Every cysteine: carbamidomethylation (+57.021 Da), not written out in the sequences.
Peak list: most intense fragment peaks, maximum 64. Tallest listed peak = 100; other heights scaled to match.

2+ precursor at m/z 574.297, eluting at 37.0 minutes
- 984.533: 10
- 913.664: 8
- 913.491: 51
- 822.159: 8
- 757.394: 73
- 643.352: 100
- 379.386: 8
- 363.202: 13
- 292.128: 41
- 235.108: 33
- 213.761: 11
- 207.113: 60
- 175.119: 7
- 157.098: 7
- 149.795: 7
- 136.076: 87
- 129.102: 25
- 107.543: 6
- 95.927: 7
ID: YAGVNPNGSLR
Assignment confidence: 99%
Modifications: none; Elemental formula: C49H78N16O16; Share of listed intensity explained: 88%; Bonds covered: 6 of 10; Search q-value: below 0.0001; Protein match: Phosphoribosylformylglycinamidine synthase subunit PurQ (purQ, A0A4Y4B8N4); Measured neutral mass: 1146.579 Da; Stretches of unproven order: P6-L10
Ions assigned: 129.102 = int GV-28 | 136.076 = imm. Y | 157.098 = int GV | 175.119 = y1 | 207.113 = a2 | 235.108 = b2 | 292.128 = b3 | 643.352 = y6 | 757.394 = y7 | 913.491 = y9 | 984.533 = y10

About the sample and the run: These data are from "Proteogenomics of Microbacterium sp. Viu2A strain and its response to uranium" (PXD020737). Taxonomy: Microbacterium sp. Conditions of this sample: strain: Viu2A. Peptides were produced with trypsin as the protease. These spectra were measured on Q Exactive HF.